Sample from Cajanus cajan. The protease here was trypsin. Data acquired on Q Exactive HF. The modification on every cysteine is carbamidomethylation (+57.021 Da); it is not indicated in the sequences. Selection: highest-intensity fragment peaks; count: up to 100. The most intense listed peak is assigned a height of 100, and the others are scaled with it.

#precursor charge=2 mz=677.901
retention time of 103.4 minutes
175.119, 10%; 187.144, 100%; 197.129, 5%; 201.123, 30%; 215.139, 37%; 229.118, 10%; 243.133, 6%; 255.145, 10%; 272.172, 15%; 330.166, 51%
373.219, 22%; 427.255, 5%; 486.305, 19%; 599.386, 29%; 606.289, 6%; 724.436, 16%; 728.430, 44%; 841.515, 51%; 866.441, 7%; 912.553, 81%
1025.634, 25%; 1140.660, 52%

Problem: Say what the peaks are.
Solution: 175.119 y1, 187.144 a2, 197.129 b2-H2O, 201.123 internal LD-CO, 215.139 b2, 229.118 internal LD, 243.133 internal LE, 255.145 y2-NH3, 272.172 y2, 330.166 b3, 373.219 y3, 427.255 internal IALE, 486.305 y4, 599.386 y5, 728.430 y6, 841.515 y7, 912.553 y8, 1025.634 y9, 1140.660 y10

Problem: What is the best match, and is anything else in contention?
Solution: TLDIALELITPR, 99%

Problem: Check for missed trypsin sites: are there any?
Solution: No.

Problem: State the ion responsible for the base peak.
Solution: The ion observed at m/z 187.144 is a2. It represents the first 2 residues (TL), charge 1+, minus CO.

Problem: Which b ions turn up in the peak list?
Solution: b2 and b3.